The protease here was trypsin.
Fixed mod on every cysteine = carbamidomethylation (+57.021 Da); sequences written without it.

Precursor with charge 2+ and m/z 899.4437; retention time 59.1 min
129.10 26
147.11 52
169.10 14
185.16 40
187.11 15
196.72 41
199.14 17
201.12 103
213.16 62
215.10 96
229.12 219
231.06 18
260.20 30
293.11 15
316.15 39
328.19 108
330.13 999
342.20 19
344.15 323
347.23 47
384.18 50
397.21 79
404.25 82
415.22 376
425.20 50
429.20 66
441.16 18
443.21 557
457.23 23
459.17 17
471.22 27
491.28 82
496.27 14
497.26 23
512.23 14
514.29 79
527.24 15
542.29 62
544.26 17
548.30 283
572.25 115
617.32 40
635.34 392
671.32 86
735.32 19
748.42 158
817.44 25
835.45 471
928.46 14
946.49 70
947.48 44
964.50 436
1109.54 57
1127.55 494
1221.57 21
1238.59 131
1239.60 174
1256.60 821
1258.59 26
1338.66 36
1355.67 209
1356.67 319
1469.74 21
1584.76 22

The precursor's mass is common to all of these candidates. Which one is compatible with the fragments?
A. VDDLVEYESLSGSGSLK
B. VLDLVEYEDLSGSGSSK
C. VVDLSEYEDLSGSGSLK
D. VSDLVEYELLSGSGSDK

It's A: VDDLVEYESLSGSGSLK.

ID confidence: very high, 99%
Ions assigned:
  330.13 b(3)
  1256.60 y(12)
  443.21 b(4)
  1127.55 y(11)
  835.45 y(9)
  964.50 y(10)
  635.34 y(7)
  415.22 a(4)
  344.15 internal DDL
  1356.67 y(13) M+1
  548.30 y(6)
  229.12 internal DL
  1355.67 y(13)
  1239.60 y(12)-H2O M+1
  748.42 y(8)
  1238.59 y(12)-H2O
  328.19 internal DLV
  201.12 internal SL
  215.10 b(2)
  671.32 b(6)
  491.28 y(5)
  404.25 y(4)
  514.29 a(5)
  946.49 y(10)-H2O
  542.29 b(5)
  213.16 internal LV
  1109.54 y(11)-H2O
  147.11 y(1)
  425.20 b(4)-H2O
  347.23 y(3)
  947.48 y(10)-NH3
  617.32 y(7)-H2O
  185.16 internal LV-CO
  1338.66 y(13)-NH3
  260.20 y(2)
  129.10 y(1)-H2O
  817.44 y(9)-H2O
  457.23 internal DLVE
  342.20 internal LVE
  231.06 internal DD
  187.11 a(2)
  293.11 internal EY